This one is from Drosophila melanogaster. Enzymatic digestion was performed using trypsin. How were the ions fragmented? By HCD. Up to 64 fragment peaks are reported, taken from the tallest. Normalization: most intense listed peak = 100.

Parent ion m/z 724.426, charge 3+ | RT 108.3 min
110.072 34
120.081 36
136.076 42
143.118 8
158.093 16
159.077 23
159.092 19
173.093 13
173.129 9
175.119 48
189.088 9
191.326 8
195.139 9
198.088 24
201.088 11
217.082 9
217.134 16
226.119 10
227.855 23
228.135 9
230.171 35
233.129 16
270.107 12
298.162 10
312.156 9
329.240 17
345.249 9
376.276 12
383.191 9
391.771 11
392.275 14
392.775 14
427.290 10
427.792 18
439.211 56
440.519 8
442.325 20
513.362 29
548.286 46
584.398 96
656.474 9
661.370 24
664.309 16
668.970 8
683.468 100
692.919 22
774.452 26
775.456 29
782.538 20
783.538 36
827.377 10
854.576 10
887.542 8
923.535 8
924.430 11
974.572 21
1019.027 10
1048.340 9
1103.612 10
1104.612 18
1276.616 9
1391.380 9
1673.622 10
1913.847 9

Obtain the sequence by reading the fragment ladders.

The neutral mass calculated from the precursor m/z 724.426 and charge 3+ is 2170.256 Da.

y ions, from the C-terminus, starting at water plus a proton (19.018):
y1 175.119: +156.101 = R
y ion 548.286: +373.167 = a gap, left open
y ion 661.370: +113.084 = L/I
y ion 774.452: +113.082 = L/I
y ion 887.542: +113.090 = L/I
y ion 974.572: +87.030 = S
y ion 1103.612: +129.040 = E
Remaining mass between the last y ion and MH+: 1067.65 = a gap, left open

b series, read from the N-terminus, starting from a proton (1.007):
b1 329.240: +328.233 = V with the terminal +229.16
b2 442.325: +113.085 = L/I
b3 513.362: +71.037 = A
b4 584.398: +71.036 = A
b5 683.468: +99.070 = V
b6 782.538: +99.070 = V

The complement of y 1103.612 lies 286.12 from b 782.538: a gap, left open

That gives [TMT6plex]-VLAAVV<286.12>ESLLL<373.167>R; these steps do not settle the rest. L is written for L/I.

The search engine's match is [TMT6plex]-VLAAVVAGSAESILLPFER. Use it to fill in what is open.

286.12 = AGSA (calculated 286.128)
373.167 = PFE (calculated 373.164)
Peptide mass: 2170.256 Da (calculated).

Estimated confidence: high, 99%
Fragment matches: 175.119 (y1), 226.119 (y3^2+), 548.286 (y4), 661.370 (y5), 774.452 (y6), 887.542 (y7), 974.572 (y8), 1103.612 (y9), 329.240 (b1), 442.325 (b2), 513.362 (b3), 584.398 (b4), 683.468 (b5), 782.538 (b6), 158.093 (y1-NH3), 159.077 (internal-SA), 173.093 (internal-AE-CO), 189.088 (internal-ES-CO), 201.088 (internal-AE), 217.082 (internal-ES), 228.135 (internal-VAG), 427.290 (internal-SILL), 120.081 (immonium F), 230.171 (intact tag)